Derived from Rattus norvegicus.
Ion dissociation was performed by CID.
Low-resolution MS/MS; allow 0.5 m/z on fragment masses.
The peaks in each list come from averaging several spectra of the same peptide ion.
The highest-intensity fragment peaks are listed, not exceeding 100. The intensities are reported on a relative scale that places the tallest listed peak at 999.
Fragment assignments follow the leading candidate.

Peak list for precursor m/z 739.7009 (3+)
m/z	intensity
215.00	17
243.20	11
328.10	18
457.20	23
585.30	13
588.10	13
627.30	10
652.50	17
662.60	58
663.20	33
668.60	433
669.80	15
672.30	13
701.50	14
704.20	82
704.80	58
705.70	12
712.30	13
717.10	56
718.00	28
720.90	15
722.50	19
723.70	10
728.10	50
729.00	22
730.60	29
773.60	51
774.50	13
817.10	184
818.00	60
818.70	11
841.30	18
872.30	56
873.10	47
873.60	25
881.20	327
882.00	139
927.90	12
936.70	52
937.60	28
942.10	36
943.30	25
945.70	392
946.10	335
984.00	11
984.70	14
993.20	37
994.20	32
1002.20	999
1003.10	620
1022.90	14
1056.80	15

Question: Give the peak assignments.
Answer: 717.10 (y13++); 773.60 (y14++ +L); 817.10 (y15++ +S); 881.20 (y16++ +Q); 945.70 (y17++ +E); 1002.20 (y18++ +L); 668.60 (y18+++); 457.20 (b4+); 993.20 (y18-H2O++); 704.80 (b13-H2O++)

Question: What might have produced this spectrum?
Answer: DVLEQSLEELAQAESKDQGK
Estimated confidence: almost certain
Alternative assignments: nothing close

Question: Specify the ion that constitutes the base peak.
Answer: m/z 1002.20 corresponds to y18++, i.e. the last 18 residues (LEQSLEELAQAESKDQGK), charge 2+.

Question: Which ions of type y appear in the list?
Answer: y13, y14, y15, y16, y17 and y18.